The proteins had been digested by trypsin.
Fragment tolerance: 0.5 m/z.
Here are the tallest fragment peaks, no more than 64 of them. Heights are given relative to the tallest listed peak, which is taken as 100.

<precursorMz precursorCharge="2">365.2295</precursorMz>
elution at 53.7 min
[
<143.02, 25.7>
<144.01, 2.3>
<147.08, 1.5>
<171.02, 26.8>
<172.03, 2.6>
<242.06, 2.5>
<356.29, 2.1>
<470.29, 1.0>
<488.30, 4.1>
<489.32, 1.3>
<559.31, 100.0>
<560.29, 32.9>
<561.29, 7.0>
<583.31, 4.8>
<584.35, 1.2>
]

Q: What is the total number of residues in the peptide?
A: It contains 7 residues.

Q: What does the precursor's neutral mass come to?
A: 728.444 Da, which is the difference m/z − 1.00728 multiplied by 2.

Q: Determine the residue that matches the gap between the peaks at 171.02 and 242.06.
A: Observed difference: 71.04. Matching residue: alanine (A). Residue mass: 71.04.

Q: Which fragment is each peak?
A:
y1 +K	147.08
y4 +DIL	488.30
y5 +A	559.31
b2 +GI	171.02
b3 +A	242.06
b6 +DIL	583.31
a2	143.02
y4 M+1	489.32
y5 M+1	560.29
b6 M+1	584.35

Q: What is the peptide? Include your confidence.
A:
* GIADILK	strong, 90%
* GLADILK	very weak, 10%
Leucine and isoleucine cannot be told apart here.

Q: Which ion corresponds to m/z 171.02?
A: Ion: b2. m/z: 171.02. Corresponds to the first 2 residues (GI), charge 1+.

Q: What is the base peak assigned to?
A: m/z 559.31 = y5; the last 5 residues (ADILK), charge 1+.